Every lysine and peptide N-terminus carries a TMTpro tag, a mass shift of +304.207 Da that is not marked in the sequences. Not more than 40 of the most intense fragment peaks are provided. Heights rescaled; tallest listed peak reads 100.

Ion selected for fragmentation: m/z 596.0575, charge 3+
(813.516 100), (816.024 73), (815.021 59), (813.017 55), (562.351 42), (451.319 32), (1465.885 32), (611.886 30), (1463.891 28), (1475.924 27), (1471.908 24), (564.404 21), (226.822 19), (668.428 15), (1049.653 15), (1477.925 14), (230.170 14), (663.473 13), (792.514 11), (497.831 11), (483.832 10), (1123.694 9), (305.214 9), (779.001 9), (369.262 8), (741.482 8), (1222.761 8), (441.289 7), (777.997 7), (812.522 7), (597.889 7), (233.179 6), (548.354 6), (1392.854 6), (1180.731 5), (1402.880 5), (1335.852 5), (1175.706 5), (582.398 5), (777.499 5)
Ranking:
1. KSGLEVLK | very strong, 99%
PTMs: only the fixed ones
Calculated monoisotopic mass: 1785.1546 Da
Mass error: -2.2 ppm
Intensity explained: 30%
Bond coverage: 6 of 7
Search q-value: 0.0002
Order taken from the database: S2-G3
Peak assignments: [(562.35, "b_5^2"), (451.32, "y_1"), (611.89, "b_6^2"), (564.40, "y_2"), (668.43, "b_7^2"), (1049.65, "y_7"), (663.47, "y_3"), (792.51, "y_4"), (497.83, "b_4^2"), (1123.69, "b_5"), (305.21, "intact tag"), (369.26, "b_1^2"), (1222.76, "b_6"), (441.29, "b_3^2"), (1335.85, "b_7")]

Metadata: This one is from Bdellovibrio bacteriovorus HD100. Experimental condition: strain: HD100 and K-12 MG1655; material: cell pellet; genotype: wild type; medium: Ca/HEPES buffer. Proteins were digested with trypsin. Instrument: Orbitrap Fusion Lumos.